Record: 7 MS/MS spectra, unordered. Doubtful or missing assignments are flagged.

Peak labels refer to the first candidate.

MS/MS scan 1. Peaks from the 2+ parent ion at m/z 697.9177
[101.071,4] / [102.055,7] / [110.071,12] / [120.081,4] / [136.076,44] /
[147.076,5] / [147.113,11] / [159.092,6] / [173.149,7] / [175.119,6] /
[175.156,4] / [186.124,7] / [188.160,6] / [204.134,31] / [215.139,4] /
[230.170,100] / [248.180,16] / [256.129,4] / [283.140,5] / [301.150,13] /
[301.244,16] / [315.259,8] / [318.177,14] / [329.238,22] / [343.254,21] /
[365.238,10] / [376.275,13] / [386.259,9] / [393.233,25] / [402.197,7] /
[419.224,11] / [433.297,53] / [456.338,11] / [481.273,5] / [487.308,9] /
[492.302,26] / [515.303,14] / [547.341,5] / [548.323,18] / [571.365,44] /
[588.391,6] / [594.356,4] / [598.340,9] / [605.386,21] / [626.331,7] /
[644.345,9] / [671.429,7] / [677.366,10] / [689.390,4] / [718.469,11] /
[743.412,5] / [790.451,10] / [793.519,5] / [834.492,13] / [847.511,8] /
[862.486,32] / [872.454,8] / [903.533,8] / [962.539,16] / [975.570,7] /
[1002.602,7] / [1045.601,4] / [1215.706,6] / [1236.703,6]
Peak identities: 376.275 y(1), 433.297 y(2), 548.323 y(3), 677.366 y(4), 790.451 y(5), 903.533 y(6), 1002.602 y(7), 393.233 b(1), 492.302 b(2), 605.386 b(3), 718.469 b(4), 847.511 b(5), 962.539 b(6), 365.238 a(1), 102.055 E immonium, 136.076 Y immonium, 230.170 whole tag
Shortlist:
1. [TMT6plex]-YVLLEN[Deamidated]GK[TMT6plex] [99%]
Modifications: a TMT 6/10/11-plex tag on the N-terminus, deamidation on N6 and a TMT 6/10/11-plex tag on K8
Formula: C59[13C]8H109N11[15N]2O18
Mass error: -1.0 ppm
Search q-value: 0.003
Measured neutral mass: 1393.821 Da

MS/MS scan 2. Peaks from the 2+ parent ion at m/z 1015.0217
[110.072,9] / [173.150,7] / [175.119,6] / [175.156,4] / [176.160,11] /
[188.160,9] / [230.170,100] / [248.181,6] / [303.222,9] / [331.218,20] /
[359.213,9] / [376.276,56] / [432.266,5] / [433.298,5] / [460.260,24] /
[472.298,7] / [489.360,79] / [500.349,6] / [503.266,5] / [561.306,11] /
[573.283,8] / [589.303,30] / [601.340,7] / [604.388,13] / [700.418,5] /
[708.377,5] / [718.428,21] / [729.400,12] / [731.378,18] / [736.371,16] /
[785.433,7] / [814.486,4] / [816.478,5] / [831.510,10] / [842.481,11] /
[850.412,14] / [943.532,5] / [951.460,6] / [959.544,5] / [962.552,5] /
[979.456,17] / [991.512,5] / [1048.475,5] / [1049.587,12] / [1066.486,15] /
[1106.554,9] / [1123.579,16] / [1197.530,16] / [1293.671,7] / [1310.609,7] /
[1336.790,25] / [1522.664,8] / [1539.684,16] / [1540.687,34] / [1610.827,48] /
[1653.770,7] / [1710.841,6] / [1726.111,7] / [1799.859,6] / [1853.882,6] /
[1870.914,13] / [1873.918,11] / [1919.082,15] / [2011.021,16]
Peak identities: 376.276 y(1), 489.360 y(2), 604.388 y(3), 718.428 y(4), 831.510 y(5), 962.552 y(6), 1049.587 y(7), 331.218 b(1), 460.260 b(2), 589.303 b(3), 736.371 b(4), 850.412 b(5), 979.456 b(6), 1066.486 b(7), 1197.530 b(8), 1310.609 b(9), 1539.684 b(11), 700.418 y(4)-H2O, 814.486 y(5)-NH3, 1048.475 b(7)-H2O, 1522.664 b(11)-NH3, 303.222 a(1), 432.266 a(2), 561.306 a(3), 708.377 a(4), 951.460 a(6), 230.170 whole tag, 1540.687 b(11) isotope
Shortlist:
1. [TMT6plex]-TEEFNESMINDIK[TMT6plex] isolated at M+1 [99%]
Modifications: a TMT 6/10/11-plex tag on the N-terminus and a TMT 6/10/11-plex tag on K13
Formula: C82[13C]8H144N18[15N]2O30S
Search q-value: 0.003
Measured neutral mass: 2028.029 Da (M+1 peak)

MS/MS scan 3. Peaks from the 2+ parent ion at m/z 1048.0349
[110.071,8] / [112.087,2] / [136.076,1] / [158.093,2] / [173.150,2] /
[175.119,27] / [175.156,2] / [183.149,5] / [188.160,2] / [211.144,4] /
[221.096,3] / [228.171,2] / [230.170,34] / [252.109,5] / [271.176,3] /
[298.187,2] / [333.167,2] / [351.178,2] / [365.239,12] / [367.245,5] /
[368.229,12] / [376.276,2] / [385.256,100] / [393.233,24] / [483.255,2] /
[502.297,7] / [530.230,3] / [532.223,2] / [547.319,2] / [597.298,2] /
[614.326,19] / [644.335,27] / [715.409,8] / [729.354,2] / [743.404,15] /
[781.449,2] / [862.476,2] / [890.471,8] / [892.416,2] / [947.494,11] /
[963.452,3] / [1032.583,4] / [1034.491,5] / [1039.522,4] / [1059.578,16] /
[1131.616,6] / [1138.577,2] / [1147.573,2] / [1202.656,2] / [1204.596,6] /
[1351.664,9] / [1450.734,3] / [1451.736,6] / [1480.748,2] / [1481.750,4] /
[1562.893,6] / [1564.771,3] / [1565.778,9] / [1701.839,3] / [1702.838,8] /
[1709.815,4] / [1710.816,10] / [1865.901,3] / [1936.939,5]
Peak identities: 175.119 y(1), 385.256 y(3), 614.326 y(5), 729.354 y(6), 892.416 y(7), 963.452 y(8), 1034.491 y(9), 1147.573 y(10), 1204.596 y(11), 1351.664 y(12), 1450.734 y(13), 1564.771 y(14), 1701.839 y(15), 393.233 b(1), 644.335 b(3), 743.404 b(4), 890.471 b(5), 947.494 b(6), 1131.616 b(8), 1202.656 b(9), 1480.748 b(11), 1709.815 b(13), 158.093 y(1)-NH3, 271.176 y(2)-NH3, 367.245 y(3)-H2O, 368.229 y(3)-NH3, 483.255 y(4)-NH3, 597.298 y(5)-NH3, 365.239 a(1), 502.297 a(2), 715.409 a(4), 862.476 a(5), 183.149 int. PL-CO, 211.144 int. PL, 252.109 int. HN, 351.178 int. HNV, 110.071 H immonium, 112.087 R-NH3 immonium, 136.076 Y immonium, 230.170 whole tag, 1451.736 y(13) isotope, 1481.750 b(11) isotope, 1565.778 y(14) isotope, 1702.838 y(15) isotope, 1710.816 b(13) isotope
Shortlist:
1. [TMT6plex]-YHNVFGIAAYDNDPLR isolated at M+1 [99%]
Modifications: a TMT 6/10/11-plex tag on the N-terminus
Formula: C93[13C]4H141N24[15N]O27
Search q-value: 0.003
Measured neutral mass: 2094.055 Da (M+1 peak)

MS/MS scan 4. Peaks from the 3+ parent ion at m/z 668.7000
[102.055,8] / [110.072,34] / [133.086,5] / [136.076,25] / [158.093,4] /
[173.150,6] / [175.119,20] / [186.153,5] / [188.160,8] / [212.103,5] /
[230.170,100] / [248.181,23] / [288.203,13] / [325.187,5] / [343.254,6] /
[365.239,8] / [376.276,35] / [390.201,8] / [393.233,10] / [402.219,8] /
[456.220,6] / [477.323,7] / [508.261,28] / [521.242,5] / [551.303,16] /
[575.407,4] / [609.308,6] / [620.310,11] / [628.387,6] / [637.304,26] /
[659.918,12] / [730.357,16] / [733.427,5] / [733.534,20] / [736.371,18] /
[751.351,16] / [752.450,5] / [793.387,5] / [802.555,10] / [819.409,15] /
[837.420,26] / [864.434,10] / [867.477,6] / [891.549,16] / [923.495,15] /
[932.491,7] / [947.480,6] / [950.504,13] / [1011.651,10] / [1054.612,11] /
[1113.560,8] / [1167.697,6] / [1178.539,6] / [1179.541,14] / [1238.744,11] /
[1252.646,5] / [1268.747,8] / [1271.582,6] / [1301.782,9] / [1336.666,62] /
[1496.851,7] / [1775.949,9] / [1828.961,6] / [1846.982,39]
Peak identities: 376.276 y(1), 477.323 y(2), 752.450 y(4), 867.477 y(5), 343.254 b(1), 628.387 b(4), 102.055 E immonium, 110.072 H immonium, 230.170 whole tag
Shortlist:
1. [TMT6plex]-LSPTIEEHDFQTK[TMT6plex] isolated at M+1 [80%]
Measured neutral mass: 2003.078 Da (M+1 peak)

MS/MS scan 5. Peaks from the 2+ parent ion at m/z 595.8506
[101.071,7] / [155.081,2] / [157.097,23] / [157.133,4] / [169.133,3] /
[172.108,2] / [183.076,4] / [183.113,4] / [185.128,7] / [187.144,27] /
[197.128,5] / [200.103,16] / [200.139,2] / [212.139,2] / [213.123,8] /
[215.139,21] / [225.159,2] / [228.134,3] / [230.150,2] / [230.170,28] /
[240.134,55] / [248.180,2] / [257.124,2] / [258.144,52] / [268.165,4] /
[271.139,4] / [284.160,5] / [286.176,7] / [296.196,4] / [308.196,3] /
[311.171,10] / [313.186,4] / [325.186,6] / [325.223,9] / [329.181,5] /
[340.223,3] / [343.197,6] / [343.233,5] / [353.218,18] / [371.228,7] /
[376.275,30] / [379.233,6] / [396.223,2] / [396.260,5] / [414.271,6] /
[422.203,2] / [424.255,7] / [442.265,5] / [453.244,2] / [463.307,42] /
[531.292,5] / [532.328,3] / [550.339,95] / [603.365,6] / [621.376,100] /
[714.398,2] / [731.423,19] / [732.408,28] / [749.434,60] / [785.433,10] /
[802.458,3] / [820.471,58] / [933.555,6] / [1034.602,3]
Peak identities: 376.275 y(1), 463.307 y(2), 550.339 y(3), 621.376 y(4), 749.434 y(5), 820.471 y(6), 933.555 y(7), 1034.602 y(8), 157.097 b(2), 258.144 b(3), 371.228 b(4), 442.265 b(5), 532.328 y(3)-H2O, 603.365 y(4)-H2O, 731.423 y(5)-H2O, 732.408 y(5)-NH3, 802.458 y(6)-H2O, 240.134 b(3)-H2O, 353.218 b(4)-H2O, 424.255 b(5)-H2O, 230.150 a(3), 343.233 a(4), 414.271 a(5), 157.133 int. LA-CO, 172.108 int. AQ-CO, 185.128 int. LA, 187.144 int. TL-CO, 197.128 int. TL-H2O, 200.103 int. AQ, 215.139 int. TL, 268.165 int. TLA-H2O, 271.139 int. AQA, 286.176 int. TLA, 313.186 int. LAQ, 101.071 Q immonium, 230.170 whole tag
Shortlist:
1. GVTLAQASSK[TMT6plex] [99%]
Modifications: a TMT 6/10/11-plex tag on K10
Formula: C48[13C]4H92N13[15N]O17
Mass error: -0.2 ppm
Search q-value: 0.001
Measured neutral mass: 1189.687 Da

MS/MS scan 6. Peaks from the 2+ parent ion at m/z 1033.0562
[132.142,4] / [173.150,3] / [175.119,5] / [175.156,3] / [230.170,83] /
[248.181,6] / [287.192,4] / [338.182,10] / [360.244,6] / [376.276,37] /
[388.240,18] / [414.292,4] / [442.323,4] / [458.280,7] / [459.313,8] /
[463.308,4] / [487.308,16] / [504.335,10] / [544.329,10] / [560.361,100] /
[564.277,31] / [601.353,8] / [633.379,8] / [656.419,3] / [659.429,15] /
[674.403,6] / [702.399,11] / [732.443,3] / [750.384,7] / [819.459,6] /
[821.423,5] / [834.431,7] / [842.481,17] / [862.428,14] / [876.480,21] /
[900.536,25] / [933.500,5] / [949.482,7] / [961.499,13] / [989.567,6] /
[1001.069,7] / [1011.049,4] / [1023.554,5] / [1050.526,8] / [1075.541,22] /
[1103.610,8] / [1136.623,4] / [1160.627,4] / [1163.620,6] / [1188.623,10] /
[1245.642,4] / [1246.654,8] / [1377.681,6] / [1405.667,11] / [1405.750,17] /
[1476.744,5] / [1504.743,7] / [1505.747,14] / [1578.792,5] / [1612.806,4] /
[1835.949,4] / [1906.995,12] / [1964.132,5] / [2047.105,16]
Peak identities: 376.276 y(1), 463.308 y(2), 560.361 y(3), 659.429 y(4), 819.459 y(5), 876.480 y(6), 989.567 y(7), 1103.610 y(8), 287.192 b(1), 388.240 b(2), 487.308 b(3), 544.329 b(4), 601.353 b(5), 702.399 b(6), 862.428 b(7), 961.499 b(8), 1075.541 b(9), 1188.623 b(10), 1245.642 b(11), 1405.667 b(12), 1504.743 b(13), 360.244 a(2), 459.313 a(3), 674.403 a(6), 834.431 a(7), 933.500 a(8), 1160.627 a(10), 1377.681 a(12), 1476.744 a(13), 1023.554 precursor-H2O++, 230.170 whole tag, 1246.654 b(11) isotope, 1505.747 b(13) isotope
Shortlist:
1. [TMT6plex]-GTVGGTC[Carbamidomethyl]VNIGC[Carbamidomethyl]VPSK[TMT6plex] isolated at M+1 [99%]
Modifications: a TMT 6/10/11-plex tag on the N-terminus, carbamidomethylation on C7, carbamidomethylation on C12 and a TMT 6/10/11-plex tag on K16
Formula: C81[13C]8H152N22[15N]2O27S2
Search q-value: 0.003
Measured neutral mass: 2064.098 Da (M+1 peak)

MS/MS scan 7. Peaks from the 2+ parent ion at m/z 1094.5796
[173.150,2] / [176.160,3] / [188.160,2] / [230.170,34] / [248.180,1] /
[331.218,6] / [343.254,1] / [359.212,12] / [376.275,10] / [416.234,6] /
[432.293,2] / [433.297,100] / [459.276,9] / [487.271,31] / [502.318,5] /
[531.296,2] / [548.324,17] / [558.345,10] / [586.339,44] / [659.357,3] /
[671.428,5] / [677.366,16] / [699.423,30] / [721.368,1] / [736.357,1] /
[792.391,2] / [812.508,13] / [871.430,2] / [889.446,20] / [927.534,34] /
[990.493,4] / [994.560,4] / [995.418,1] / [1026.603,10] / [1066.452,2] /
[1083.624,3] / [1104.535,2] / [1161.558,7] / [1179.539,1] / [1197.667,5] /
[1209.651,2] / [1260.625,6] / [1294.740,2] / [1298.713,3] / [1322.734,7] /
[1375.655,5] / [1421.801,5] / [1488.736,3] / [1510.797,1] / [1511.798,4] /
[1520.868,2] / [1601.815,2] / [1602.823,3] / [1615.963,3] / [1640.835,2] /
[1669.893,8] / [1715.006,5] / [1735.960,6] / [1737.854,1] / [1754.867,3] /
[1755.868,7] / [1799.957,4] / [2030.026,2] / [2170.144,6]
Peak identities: 376.275 y(1), 433.297 y(2), 548.324 y(3), 677.366 y(4), 792.391 y(5), 889.446 y(6), 990.493 y(7), 1104.535 y(8), 1161.558 y(9), 1260.625 y(10), 1375.655 y(11), 1488.736 y(12), 1601.815 y(13), 359.212 b(1), 416.234 b(2), 487.271 b(3), 586.339 b(4), 699.423 b(5), 812.508 b(6), 927.534 b(7), 1026.603 b(8), 1083.624 b(9), 1197.667 b(10), 1298.713 b(11), 1510.797 b(13), 1754.867 b(15), 531.296 y(3)-NH3, 659.357 y(4)-H2O, 871.430 y(6)-H2O, 736.357 y(12)-NH3++, 331.218 a(1), 459.276 a(3), 558.345 a(4), 671.428 a(5), 230.170 whole tag, 1511.798 b(13) isotope, 1602.823 y(13) isotope, 1755.868 b(15) isotope
Shortlist:
1. [TMT6plex]-EGAVIIDVGNTPDEDGK[TMT6plex] isolated at M+1 [99%]
Modifications: a TMT 6/10/11-plex tag on the N-terminus and a TMT 6/10/11-plex tag on K17
Formula: C88[13C]8H157N21[15N]2O34
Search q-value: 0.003
Measured neutral mass: 2187.145 Da (M+1 peak)

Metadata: The material is from Staphylococcus aureus. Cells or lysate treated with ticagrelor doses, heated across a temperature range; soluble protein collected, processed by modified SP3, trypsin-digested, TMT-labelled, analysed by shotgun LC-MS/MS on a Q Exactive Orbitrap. enzyme=trypsin. MS instrument: Q Exactive.